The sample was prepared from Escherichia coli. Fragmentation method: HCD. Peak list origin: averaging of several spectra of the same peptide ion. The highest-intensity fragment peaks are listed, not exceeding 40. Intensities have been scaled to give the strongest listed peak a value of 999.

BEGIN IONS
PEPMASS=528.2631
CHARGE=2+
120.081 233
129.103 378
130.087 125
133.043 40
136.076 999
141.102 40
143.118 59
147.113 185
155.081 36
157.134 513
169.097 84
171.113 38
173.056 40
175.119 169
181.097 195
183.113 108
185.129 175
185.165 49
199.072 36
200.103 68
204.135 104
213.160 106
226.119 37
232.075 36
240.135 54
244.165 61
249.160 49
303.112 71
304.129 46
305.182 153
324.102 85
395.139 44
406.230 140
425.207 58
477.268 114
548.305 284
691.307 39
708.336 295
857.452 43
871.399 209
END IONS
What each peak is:
  147.113 y1
  204.135 y2
  305.182 y3
  406.230 y4
  477.268 y5
  548.305 y6
  708.336 y7
  871.399 y8
  185.129 b2
  129.103 y1-H2O
  130.087 y1-NH3
  691.307 y7-NH3
  157.134 a2
  232.075 internal C[Carbamidomethyl]A
  303.112 internal C[Carbamidomethyl]AA
  324.102 internal YC[Carbamidomethyl]
  395.139 internal YC[Carbamidomethyl]A
  133.043 imm C(cam)
  136.076 imm Y
Candidate: ALYC[Carbamidomethyl]AATTGK (99%)
Modifications: carbamidomethylation on C4 | Elemental formula: C45H74N12O15S | Calculated monoisotopic mass: 1054.5117 Da | Matched intensity: 71% | Cleavages seen: 8 of 9 | Order taken from the database: A1-L2